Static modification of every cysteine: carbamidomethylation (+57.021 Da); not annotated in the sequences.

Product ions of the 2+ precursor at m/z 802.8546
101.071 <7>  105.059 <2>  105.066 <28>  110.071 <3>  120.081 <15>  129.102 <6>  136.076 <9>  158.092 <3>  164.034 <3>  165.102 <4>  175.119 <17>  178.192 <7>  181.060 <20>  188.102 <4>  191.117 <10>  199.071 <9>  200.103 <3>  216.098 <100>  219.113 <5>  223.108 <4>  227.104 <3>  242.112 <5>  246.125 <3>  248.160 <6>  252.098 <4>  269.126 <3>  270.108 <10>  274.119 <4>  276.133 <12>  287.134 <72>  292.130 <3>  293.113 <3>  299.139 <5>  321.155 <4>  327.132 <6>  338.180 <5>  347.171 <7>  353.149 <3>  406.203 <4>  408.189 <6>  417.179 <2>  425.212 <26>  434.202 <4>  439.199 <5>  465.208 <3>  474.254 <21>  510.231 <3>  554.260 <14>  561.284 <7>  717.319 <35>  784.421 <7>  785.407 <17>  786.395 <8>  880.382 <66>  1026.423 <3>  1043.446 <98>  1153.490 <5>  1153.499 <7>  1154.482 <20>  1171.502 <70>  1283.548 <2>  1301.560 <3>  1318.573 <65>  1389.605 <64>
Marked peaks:
175.12,y1
338.18,y2
425.21,y3
554.26,y4
717.32,y5
880.38,y6
1043.45,y7
1171.50,y8
1318.57,y9
1389.61,y10
216.10,b2
287.13,b3
434.20,b4
158.09,y1-NH3
321.16,y2-NH3
408.19,y3-NH3
1026.42,y7-NH3
1153.50,y8-H2O
1154.48,y8-NH3
199.07,b2-NH3
269.13,b3-H2O
270.11,b3-NH3
417.18,b4-NH3
188.10,a2
191.12,internal AF-CO
200.10,internal QA
219.11,internal AF
276.13,internal FQ
292.13,internal QY
293.11,internal YE
299.14,internal YY-CO
327.13,internal YY
347.17,internal QAF
439.20,internal FQY
510.23,internal AFQY
101.07,immonium Q
120.08,immonium F
136.08,immonium Y
Sequence: SQAFQYYYESYR 0.99
Chemical formula: C75H97N17O23
Mass error: +0.2 ppm
Explained intensity: 81%
Bond coverage: 10 of 11
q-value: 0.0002
Observed mass: 1603.695 Da

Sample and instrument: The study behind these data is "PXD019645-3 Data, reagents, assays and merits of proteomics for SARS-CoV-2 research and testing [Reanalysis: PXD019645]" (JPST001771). Experimental condition: material: cells. Protein cleavage by trypsin. What were the spectra measured on? Orbitrap Fusion Lumos.